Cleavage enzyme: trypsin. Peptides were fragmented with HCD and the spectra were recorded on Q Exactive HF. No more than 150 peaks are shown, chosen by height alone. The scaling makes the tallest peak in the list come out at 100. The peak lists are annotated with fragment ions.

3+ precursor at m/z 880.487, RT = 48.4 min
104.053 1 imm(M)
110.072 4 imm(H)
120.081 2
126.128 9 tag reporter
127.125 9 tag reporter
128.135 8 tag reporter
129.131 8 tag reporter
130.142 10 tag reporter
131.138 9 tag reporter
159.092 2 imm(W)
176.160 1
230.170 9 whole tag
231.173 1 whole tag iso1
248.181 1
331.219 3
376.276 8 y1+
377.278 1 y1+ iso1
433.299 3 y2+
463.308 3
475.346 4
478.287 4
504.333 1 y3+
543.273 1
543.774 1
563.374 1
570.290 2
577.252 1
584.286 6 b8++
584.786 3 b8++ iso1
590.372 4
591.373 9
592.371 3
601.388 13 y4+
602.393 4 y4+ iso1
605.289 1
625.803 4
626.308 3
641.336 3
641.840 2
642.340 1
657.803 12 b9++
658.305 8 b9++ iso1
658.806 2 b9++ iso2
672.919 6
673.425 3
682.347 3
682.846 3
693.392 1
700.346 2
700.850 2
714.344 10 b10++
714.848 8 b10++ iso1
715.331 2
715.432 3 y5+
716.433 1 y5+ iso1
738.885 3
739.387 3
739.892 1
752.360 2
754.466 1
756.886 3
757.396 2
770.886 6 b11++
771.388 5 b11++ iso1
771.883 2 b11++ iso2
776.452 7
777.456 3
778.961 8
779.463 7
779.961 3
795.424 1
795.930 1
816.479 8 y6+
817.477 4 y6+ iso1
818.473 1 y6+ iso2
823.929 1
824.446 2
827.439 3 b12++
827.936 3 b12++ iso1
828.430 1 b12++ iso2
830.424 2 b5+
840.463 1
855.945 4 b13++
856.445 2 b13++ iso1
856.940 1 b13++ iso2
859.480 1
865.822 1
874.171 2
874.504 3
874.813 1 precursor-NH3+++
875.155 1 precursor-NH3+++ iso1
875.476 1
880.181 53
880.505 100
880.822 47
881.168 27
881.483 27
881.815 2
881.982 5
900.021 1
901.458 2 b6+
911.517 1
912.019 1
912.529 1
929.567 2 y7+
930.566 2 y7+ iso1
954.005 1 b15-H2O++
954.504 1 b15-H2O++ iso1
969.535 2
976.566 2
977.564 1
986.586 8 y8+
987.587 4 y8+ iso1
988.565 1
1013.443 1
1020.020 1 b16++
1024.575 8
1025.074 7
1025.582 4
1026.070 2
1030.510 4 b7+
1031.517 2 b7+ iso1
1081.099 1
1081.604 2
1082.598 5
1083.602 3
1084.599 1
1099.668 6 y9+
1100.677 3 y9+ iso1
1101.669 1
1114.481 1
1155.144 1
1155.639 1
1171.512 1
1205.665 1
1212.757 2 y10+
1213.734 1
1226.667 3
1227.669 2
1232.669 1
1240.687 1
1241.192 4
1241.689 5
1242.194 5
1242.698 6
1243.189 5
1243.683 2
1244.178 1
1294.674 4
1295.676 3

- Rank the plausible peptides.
  (+229.16)-DEGWLAEHM(+15.99)LILGITNPAGK(+229.16)
Estimated confidence: 90%
Likely interfering peptide: (+229.16)-TFLPELGK(+229.16)PDIEFTESK(+229.16), 3+, precursor 880.17. Ions: y2+ at 463.308, b2+ at 478.287, b3+ at 591.373, y5+ at 840.463, y7+ at 1082.598, y9+ at 1294.674